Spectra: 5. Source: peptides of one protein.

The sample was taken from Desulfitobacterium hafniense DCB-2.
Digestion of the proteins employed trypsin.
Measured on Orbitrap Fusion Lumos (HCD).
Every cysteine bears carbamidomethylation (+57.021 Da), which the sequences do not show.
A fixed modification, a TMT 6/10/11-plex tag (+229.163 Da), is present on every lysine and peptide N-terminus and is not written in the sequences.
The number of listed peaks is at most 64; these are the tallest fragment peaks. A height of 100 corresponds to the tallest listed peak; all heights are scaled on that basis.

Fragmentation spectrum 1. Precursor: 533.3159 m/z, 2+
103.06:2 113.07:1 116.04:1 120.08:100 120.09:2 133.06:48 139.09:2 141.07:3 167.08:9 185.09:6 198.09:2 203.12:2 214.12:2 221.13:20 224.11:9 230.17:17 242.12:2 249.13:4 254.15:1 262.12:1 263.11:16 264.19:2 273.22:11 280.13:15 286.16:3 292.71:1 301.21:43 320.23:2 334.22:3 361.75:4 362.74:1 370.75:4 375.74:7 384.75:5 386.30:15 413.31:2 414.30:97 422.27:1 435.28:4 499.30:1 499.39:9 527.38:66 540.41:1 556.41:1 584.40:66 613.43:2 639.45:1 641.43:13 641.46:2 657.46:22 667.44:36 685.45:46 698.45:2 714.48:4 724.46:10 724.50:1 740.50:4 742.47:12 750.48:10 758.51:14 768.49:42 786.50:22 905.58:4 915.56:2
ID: ALLGTTFN, confident
Interpreted peaks:
103.06 2 ?
113.07 1 ?
116.04 1 y(1)-NH3+
120.08 100 imm(F)
120.09 2 ?
133.06 48 y(1)+
139.09 2 ?
141.07 3 ?
167.08 9 ?
185.09 6 ?
198.09 2 ?
203.12 2 ?
214.12 2 ?
221.13 20 int(TF-CO)
224.11 9 ?
230.17 17 whole tag
242.12 2 ?
249.13 4 int(TF)
254.15 1 ?
262.12 1 y(2)-H2O+
263.11 16 y(2)-NH3+
264.19 2 ?
273.22 11 a(1)+
280.13 15 y(2)+
286.16 3 ?
292.71 1 ?
301.21 43 b(1)+
320.23 2 ?
334.22 3 ?
361.75 4 ?
362.74 1 ?
370.75 4 ?
375.74 7 ?
384.75 5 ?
386.30 15 a(2)+
413.31 2 ?
414.30 97 b(2)+
422.27 1 ?
435.28 4 ?
499.30 1 ?
499.39 9 a(3)+
527.38 66 b(3)+
540.41 1 ?
556.41 1 a(4)+
584.40 66 b(4)+
613.43 2 ?
639.45 1 ?
641.43 13 ?
641.46 2 ?
657.46 22 a(5)+
667.44 36 b(5)-H2O+
685.45 46 b(5)+
698.45 2 ?
714.48 4 ?
724.46 10 ?
724.50 1 ?
740.50 4 ?
742.47 12 ?
750.48 10 ?
758.51 14 a(6)+
768.49 42 b(6)-H2O+
786.50 22 b(6)+
905.58 4 ?
915.56 2 b(7)-H2O+

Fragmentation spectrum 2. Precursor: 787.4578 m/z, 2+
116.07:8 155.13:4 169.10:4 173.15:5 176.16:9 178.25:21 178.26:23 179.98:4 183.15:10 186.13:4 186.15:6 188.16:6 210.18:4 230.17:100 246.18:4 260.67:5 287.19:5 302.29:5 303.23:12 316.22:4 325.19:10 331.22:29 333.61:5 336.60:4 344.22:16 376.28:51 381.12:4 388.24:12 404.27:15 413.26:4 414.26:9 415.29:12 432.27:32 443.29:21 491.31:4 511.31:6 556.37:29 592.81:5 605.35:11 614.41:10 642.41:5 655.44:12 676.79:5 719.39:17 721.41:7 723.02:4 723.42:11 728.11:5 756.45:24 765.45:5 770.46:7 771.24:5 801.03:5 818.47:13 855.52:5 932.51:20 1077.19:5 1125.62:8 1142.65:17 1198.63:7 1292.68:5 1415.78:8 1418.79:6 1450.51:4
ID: TTPINVNNDK, confident
Interpreted peaks:
116.07 8 ?
155.13 4 ?
169.10 4 ?
173.15 5 ?
176.16 9 ?
178.25 21 ?
178.26 23 ?
179.98 4 ?
183.15 10 ?
186.13 4 ?
186.15 6 ?
188.16 6 ?
210.18 4 ?
230.17 100 whole tag
246.18 4 ?
260.67 5 ?
287.19 5 ?
302.29 5 ?
303.23 12 a(1)+
316.22 4 ?
325.19 10 int(PIN)
331.22 29 b(1)+
333.61 5 ?
336.60 4 ?
344.22 16 ?
376.28 51 y(1)+
381.12 4 ?
388.24 12 ?
404.27 15 a(2)+
413.26 4 ?
414.26 9 b(2)-H2O+
415.29 12 ?
432.27 32 b(2)+
443.29 21 ?
491.31 4 y(2)+
511.31 6 b(3)-H2O+
556.37 29 ?
592.81 5 ?
605.35 11 y(3)+
614.41 10 a(4)+
642.41 5 b(4)+
655.44 12 ?
676.79 5 ?
719.39 17 y(4)+
721.41 7 ?
723.02 4 ?
723.42 11 ?
728.11 5 ?
756.45 24 b(5)+
765.45 5 ?
770.46 7 ?
771.24 5 ?
801.03 5 ?
818.47 13 y(5)+
855.52 5 b(6)+
932.51 20 y(6)+
1077.19 5 ?
1125.62 8 y(8)-NH3+
1142.65 17 y(8)+
1198.63 7 b(9)+
1292.68 5 ?
1415.78 8 ?
1418.79 6 ?
1450.51 4 ?

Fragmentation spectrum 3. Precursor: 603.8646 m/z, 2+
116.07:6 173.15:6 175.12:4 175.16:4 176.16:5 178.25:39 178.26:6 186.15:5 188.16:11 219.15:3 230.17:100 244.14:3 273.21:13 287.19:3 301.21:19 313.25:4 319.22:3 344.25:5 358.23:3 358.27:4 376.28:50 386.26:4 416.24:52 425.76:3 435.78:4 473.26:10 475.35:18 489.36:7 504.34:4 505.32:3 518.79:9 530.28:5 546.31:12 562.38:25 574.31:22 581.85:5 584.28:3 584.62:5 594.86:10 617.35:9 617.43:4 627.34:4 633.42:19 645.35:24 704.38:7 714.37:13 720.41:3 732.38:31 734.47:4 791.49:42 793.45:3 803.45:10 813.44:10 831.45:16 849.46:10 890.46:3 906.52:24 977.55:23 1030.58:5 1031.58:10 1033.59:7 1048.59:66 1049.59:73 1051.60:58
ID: ADGTASVK, confident
Interpreted peaks:
116.07 6 ?
173.15 6 ?
175.12 4 ?
175.16 4 ?
176.16 5 ?
178.25 39 ?
178.26 6 ?
186.15 5 ?
188.16 11 ?
219.15 3 ?
230.17 100 whole tag
244.14 3 ?
273.21 13 a(1)+
287.19 3 ?
301.21 19 b(1)+
313.25 4 ?
319.22 3 ?
344.25 5 ?
358.23 3 ?
358.27 4 y(1)-H2O+
376.28 50 y(1)+
386.26 4 ?
416.24 52 b(2)+
425.76 3 ?
435.78 4 ?
473.26 10 b(3)+
475.35 18 y(2)+
489.36 7 ?
504.34 4 ?
505.32 3 ?
518.79 9 ?
530.28 5 ?
546.31 12 a(4)+
562.38 25 y(3)+
574.31 22 b(4)+
581.85 5 ?
584.28 3 ?
584.62 5 ?
594.86 10 precursor-H2O++
617.35 9 a(5)+
617.43 4 ?
627.34 4 b(5)-H2O+
633.42 19 y(4)+
645.35 24 b(5)+
704.38 7 a(6)+
714.37 13 b(6)-H2O+
720.41 3 ?
732.38 31 b(6)+
734.47 4 y(5)+
791.49 42 y(6)+
793.45 3 ?
803.45 10 a(7)+
813.44 10 b(7)-H2O+
831.45 16 b(7)+
849.46 10 ?
890.46 3 ?
906.52 24 y(7)+
977.55 23 ?
1030.58 5 ?
1031.58 10 ?
1033.59 7 ?
1048.59 66 ?
1049.59 73 ?
1051.60 58 ?

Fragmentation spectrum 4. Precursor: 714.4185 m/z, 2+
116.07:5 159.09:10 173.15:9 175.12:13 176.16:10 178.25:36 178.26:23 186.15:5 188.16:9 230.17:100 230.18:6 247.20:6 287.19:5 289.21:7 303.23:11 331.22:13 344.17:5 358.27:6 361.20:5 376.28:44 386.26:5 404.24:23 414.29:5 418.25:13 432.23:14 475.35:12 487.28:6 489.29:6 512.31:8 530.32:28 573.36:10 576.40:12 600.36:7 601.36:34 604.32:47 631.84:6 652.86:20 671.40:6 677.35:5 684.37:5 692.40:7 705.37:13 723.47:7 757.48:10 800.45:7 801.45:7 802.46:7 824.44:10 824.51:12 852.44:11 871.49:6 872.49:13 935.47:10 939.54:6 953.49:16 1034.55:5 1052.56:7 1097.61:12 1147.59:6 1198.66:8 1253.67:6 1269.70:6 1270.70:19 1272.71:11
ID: TSADTFTVK, confident
Interpreted peaks:
116.07 5 ?
159.09 10 ?
173.15 9 ?
175.12 13 ?
176.16 10 ?
178.25 36 ?
178.26 23 ?
186.15 5 ?
188.16 9 ?
230.17 100 whole tag
230.18 6 ?
247.20 6 ?
287.19 5 ?
289.21 7 ?
303.23 11 a(1)+
331.22 13 b(1)+
344.17 5 ?
358.27 6 y(1)-H2O+
361.20 5 ?
376.28 44 y(1)+
386.26 5 ?
404.24 23 ?
414.29 5 ?
418.25 13 b(2)+
432.23 14 ?
475.35 12 y(2)+
487.28 6 ?
489.29 6 b(3)+
512.31 8 ?
530.32 28 ?
573.36 10 ?
576.40 12 y(3)+
600.36 7 ?
601.36 34 ?
604.32 47 b(4)+
631.84 6 ?
652.86 20 ?
671.40 6 ?
677.35 5 ?
684.37 5 ?
692.40 7 ?
705.37 13 b(5)+
723.47 7 y(4)+
757.48 10 ?
800.45 7 ?
801.45 7 ?
802.46 7 ?
824.44 10 a(6)+
824.51 12 y(5)+
852.44 11 b(6)+
871.49 6 ?
872.49 13 ?
935.47 10 b(7)-H2O+
939.54 6 y(6)+
953.49 16 b(7)+
1034.55 5 b(8)-H2O+
1052.56 7 b(8)+
1097.61 12 y(8)+
1147.59 6 ?
1198.66 8 ?
1253.67 6 ?
1269.70 6 ?
1270.70 19 ?
1272.71 11 ?

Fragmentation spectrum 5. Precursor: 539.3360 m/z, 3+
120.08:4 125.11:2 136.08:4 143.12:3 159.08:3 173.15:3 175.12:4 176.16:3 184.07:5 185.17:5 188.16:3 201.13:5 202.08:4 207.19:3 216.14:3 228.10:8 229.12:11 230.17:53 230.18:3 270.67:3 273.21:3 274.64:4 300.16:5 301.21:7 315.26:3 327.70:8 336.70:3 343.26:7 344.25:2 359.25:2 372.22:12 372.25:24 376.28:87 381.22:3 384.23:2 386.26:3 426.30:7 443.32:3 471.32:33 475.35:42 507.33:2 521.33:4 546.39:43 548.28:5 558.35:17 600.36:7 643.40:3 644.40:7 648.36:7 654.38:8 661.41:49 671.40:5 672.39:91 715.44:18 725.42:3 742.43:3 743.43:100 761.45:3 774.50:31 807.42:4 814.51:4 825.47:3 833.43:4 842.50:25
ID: AAVSNAVIDAVK, confident
Interpreted peaks:
120.08 4 ?
125.11 2 ?
136.08 4 ?
143.12 3 ?
159.08 3 ?
173.15 3 ?
175.12 4 ?
176.16 3 ?
184.07 5 int(SN-H2O)
185.17 5 ?
188.16 3 ?
201.13 5 int(ID-CO)
202.08 4 int(SN)
207.19 3 ?
216.14 3 ?
228.10 8 ?
229.12 11 int(ID)
230.17 53 whole tag
230.18 3 ?
270.67 3 ?
273.21 3 a(1)+
274.64 4 ?
300.16 5 int(IDA)
301.21 7 b(1)+
315.26 3 ?
327.70 8 ?
336.70 3 ?
343.26 7 ?
344.25 2 a(2)+
359.25 2 y(1)-NH3+
372.22 12 ?
372.25 24 b(2)+
376.28 87 y(1)+
381.22 3 ?
384.23 2 ?
386.26 3 ?
426.30 7 ?
443.32 3 a(3)+
471.32 33 b(3)+
475.35 42 y(2)+
507.33 2 ?
521.33 4 ?
546.39 43 y(3)+
548.28 5 ?
558.35 17 b(4)+
600.36 7 ?
643.40 3 y(4)-H2O+
644.40 7 a(5)+
648.36 7 ?
654.38 8 b(5)-H2O+
661.41 49 y(4)+
671.40 5 ?
672.39 91 b(5)+
715.44 18 a(6)+
725.42 3 b(6)-H2O+
742.43 3 ?
743.43 100 b(6)+
761.45 3 ?
774.50 31 y(5)+
807.42 4 ?
814.51 4 a(7)+
825.47 3 b(7)-NH3+
833.43 4 ?
842.50 25 b(7)+

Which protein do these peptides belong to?
Putative cell wall binding repeat 2-containing protein (Dhaf_4483, B8FWI6).

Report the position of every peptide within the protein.
AAVSNAVIDAVK (291-302), TSADTFTVK (318-326), ADGTASVK (681-688), TTPINVNNDK (828-837), ALLGTTFN (1046-1053).

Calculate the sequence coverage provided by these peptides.
They cover 4% of the protein, 47 of its 1135 residues.